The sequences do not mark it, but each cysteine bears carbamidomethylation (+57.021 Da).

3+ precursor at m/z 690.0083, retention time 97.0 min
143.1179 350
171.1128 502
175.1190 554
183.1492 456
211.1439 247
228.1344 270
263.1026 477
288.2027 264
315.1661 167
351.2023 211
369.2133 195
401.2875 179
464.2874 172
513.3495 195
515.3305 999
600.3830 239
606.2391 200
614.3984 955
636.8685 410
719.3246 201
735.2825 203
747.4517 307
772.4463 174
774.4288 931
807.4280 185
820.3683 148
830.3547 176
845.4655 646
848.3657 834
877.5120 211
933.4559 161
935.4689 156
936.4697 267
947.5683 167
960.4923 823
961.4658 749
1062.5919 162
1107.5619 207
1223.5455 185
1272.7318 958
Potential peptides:
1. IPYTEDELFDACVNLLR (0.99)
PTMs: only the fixed ones
Error: +2.3 ppm
Intensity explained: 58%
Protein match: Branched-chain-amino-acid aminotransferase (ilvE, Q1D827)
Organism: Myxococcus xanthus
Precursor neutral mass: 2067.003 Da
Stretches of unproven order: I1-P2, Y3-D6
Peak assignments: 515.3305 (y4+) | 614.3984 (y5+) | 774.4288 (y6+) | 848.3657 (b7+) | 960.4923 (y8+) | 845.4655 (y7+) | 175.1190 (y1+) | 263.1026 (internal FD) | 183.1492 (a2+) | 288.2027 (y2+) | 211.1439 (b2+) | 1107.5619 (y9+) | 735.2825 (internal PYTEDE) | 719.3246 (b6+) | 606.2391 (internal PYTED) | 1223.5455 (b10+) | 401.2875 (y3+) | 830.3547 (b7-H2O+) | 820.3683 (a7+)
Probably co-isolated: VAGSPIGTIPIDSLFSPIRK (3+), giving 171.1128 (b2+) | 228.1344 (b3+) | 315.1661 (b4+) | 513.3495 (y4+) | 600.3830 (y5+) | 747.4517 (y6+) | 947.5683 (y8+) | 1062.5919 (y9+) | 1272.7318 (y11+)

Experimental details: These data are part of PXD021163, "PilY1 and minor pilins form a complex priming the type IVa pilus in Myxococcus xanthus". Taxonomy: Myxococcus xanthus DK 1622. Sample conditions: strain: DK1622 derivative. Digested with trypsin. MS used: Q Exactive.